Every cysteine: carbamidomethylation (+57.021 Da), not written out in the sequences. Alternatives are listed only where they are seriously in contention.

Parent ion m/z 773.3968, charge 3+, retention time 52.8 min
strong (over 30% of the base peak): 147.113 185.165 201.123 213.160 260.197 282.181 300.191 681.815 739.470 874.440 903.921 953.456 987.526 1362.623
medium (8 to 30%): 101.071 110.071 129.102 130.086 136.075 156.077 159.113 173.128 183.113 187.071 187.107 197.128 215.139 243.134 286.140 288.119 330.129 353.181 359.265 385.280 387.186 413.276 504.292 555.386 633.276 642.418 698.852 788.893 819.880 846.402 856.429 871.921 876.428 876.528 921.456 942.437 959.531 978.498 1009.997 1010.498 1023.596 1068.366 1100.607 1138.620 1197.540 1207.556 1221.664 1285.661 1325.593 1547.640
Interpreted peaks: immonium Q at 101.07, immonium H at 110.07, y1-H2O at 129.10, y1-NH3 at 130.09, immonium Y at 136.08, y1 at 147.11, int(SV-CO) at 159.11, a2 at 173.13, b2-H2O at 183.11, int(VL-CO) at 185.17, int(SV) at 187.11, int(PV) at 197.13, b2 at 201.12, int(VL) at 213.16, y2 at 260.20, b3-H2O at 282.18, b3 at 300.19, int(VDD) at 330.13, y3 at 359.27, a4 at 385.28, b4 at 413.28, y5 at 555.39, y6 at 642.42, y12-NH3++ at 698.85, y7 at 739.47, y13++ at 788.89, y14++ at 846.40, y15-CH4SO++ at 871.92, y8 at 876.53, y15++ at 903.92, y16-CH4SO++ at 921.46, y16++ at 953.46, y17++ at 1010.00, y17++ isotope at 1010.50, y9 at 1023.60, y10 at 1138.62, y11-CH4SO at 1221.66, y11 at 1285.66
Peptide: LSVLVDDYQM(+15.99)DFHPSPVVLK
Match confidence: 0.99
Modifications: oxidation on M10 | Precursor mass error: +0.9 ppm | Backbone bonds with an ion: 16 of 19 | Source protein: Mitofusin-2 (MFN2, O95140) | Protein positions: 441-460 | Order not fixed by the main ion series: L1-S2, Y8-Q9, P16-V17

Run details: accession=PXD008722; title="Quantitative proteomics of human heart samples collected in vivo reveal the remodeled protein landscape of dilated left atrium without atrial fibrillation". The sample was sourced from Homo sapiens. The sample: material: right atrium biopsy; clinical group: mitral valve regurgitation; fraction: 10. Digestion: trypsin. Measured on Q Exactive (HCD).